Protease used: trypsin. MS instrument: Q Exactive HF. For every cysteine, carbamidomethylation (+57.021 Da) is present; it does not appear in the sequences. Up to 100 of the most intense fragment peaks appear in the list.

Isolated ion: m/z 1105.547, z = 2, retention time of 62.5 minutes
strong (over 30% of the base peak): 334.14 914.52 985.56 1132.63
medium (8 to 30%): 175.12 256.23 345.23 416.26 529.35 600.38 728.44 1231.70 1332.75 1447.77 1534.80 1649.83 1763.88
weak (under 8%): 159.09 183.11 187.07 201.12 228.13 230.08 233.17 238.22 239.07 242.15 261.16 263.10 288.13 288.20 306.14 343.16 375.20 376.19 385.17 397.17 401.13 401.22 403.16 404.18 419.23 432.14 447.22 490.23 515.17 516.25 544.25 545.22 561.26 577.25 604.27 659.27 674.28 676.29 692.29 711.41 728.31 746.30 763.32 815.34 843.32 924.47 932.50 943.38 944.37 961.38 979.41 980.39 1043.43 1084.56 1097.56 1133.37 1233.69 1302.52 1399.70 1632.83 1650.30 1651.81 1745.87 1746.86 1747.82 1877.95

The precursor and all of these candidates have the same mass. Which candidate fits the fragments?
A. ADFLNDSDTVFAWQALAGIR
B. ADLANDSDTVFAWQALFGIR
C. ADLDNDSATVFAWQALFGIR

Which one? A, ADFLNDSDTVFAWQALAGIR. b and y ions with a match: 23 for A, 4 for B and 4 for C.

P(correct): 99%
Fragment annotation: [(159.09, "imm. W"), (175.12, "y1"), (183.11, "int(TV-18)"), (187.07, "b2"), (201.12, "int(TV)"), (228.13, "int(LN)"), (230.08, "int(ND)"), (233.17, "int(FL-28)"), (242.15, "int(LAG)"), (261.16, "int(FL)"), (263.10, "int(DF)"), (288.20, "y2"), (306.14, "a3"), (334.14, "b3"), (343.16, "int(LND)"), (345.23, "y3"), (375.20, "int(FLN)"), (376.19, "int(DFL)"), (416.26, "y4"), (419.23, "a4"), (432.14, "int(NDSD)"), (447.22, "b4"), (490.23, "int(DFLN)"), (529.35, "y5"), (544.25, "b5-17"), (561.26, "b5"), (600.38, "y6"), (659.27, "b6-17"), (676.29, "b6"), (711.41, "y7-17"), (728.44, "y7"), (746.30, "b7-17"), (763.32, "b7"), (914.52, "y8"), (979.41, "b9"), (985.56, "y9"), (1132.63, "y10"), (1231.70, "y11"), (1332.75, "y12"), (1447.77, "y13"), (1534.80, "y14"), (1649.83, "y15"), (1745.87, "y16-18"), (1746.86, "y16-17"), (1763.88, "y16")]